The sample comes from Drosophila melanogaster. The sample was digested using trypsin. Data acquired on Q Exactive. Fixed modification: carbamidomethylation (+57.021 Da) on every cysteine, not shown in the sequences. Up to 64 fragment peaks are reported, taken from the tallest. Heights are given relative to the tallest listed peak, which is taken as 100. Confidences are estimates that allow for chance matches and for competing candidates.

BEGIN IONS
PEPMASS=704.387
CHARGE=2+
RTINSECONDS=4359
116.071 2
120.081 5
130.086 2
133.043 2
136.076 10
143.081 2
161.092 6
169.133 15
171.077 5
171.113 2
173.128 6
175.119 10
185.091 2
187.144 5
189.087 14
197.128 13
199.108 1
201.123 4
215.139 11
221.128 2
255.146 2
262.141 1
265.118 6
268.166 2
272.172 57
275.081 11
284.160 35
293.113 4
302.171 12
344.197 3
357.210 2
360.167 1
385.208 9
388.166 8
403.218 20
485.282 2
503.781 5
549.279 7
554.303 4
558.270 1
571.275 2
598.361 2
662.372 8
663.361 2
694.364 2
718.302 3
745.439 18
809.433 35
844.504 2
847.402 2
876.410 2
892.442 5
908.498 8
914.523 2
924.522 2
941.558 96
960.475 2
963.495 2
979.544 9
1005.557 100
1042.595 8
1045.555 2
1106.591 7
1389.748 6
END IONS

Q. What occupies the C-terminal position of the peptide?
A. Residue: arginine (R).

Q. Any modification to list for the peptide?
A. Modified: yes (oxidation on M11).

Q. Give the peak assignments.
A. 120.081 (immonium F); 161.092 (a2); 169.133 (internal PV-CO); 171.077 (b2-H2O); 171.113 (internal TP-CO); 173.128 (internal SL-CO); 175.119 (y1); 187.144 (internal LT-CO); 189.087 (b2); 197.128 (internal PV); 199.108 (internal TP); 201.123 (internal SL); 215.139 (internal LT); 284.160 (b3-H2O); 302.171 (b3); 344.197 (internal PVF); 385.208 (b4-H2O); 403.218 (b4); 485.282 (y4-CH4SO); 549.279 (y4); 662.372 (y5); 745.439 (y6-CH4SO); 809.433 (y6); 844.504 (y7-CH4SO); 908.498 (y7); 941.558 (y8-CH4SO); 1005.557 (y8); 1106.591 (y9)

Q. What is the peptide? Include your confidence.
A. TSLTPVFINIM[Oxidation]R
Match probability: 0.99
Could also be: n/a

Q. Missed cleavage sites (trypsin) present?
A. Count: 0.